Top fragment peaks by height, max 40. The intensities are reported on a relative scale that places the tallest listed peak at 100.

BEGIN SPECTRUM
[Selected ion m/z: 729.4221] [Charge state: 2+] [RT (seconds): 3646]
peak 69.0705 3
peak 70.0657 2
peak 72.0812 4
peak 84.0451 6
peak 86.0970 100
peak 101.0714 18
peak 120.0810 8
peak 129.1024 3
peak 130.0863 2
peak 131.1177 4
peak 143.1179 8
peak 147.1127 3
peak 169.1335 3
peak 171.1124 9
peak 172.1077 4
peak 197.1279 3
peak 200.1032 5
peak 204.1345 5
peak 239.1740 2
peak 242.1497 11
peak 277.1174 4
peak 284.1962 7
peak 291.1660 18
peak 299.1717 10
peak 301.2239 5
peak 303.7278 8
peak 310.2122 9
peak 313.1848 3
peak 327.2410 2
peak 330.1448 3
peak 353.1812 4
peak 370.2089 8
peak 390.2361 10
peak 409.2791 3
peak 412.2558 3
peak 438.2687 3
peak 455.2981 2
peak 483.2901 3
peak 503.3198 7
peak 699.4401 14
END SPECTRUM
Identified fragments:
mz,ion
147.1127,y1
204.1345,y2
291.1660,y3
390.2361,y4
503.3198,y5
699.4401,y7
171.1124,b2
284.1962,b3
412.2558,b4
483.2901,b5
129.1024,y1-H2O
130.0863,y1-NH3
143.1179,a2
455.2981,a5
169.1335,PV-CO internal
172.1077,QA-CO internal
197.1279,PV internal
200.1032,QA internal
242.1497,IQ internal
277.1174,FE internal
299.1717,GIQ internal
310.2122,PVL internal
313.1848,IQA internal
370.2089,GIQA internal
409.2791,PVLV internal
70.0657,immonium P
72.0812,immonium V
84.0451,immonium E-H2O
86.0970,immonium L/I
101.0714,immonium Q
120.0810,immonium F
Peptide matches:
1. LGIQAFEPVLVSGK, probability 99%
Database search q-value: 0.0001
Species: Fructobacillus tropaeoli
Neutral mass: 1456.830 Da
Order taken from the database: L1-G2, F6-E7, P8-V9

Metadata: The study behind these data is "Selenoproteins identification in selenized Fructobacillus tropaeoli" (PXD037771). Species: Fructobacillus tropaeoli. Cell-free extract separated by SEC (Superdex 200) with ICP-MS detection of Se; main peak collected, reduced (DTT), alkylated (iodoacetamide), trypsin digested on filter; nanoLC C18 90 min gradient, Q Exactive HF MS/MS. Conditions of this sample: strain: CRL 2034; material: cell-free extract; medium: MRSf; time: 24 h growth; extract: size-exclusion chromatography selenium peak fraction, trypsin digest. The peptides come from proteins digested with trypsin. The instrument in this experiment was Q Exactive HF; ions were fragmented by HCD.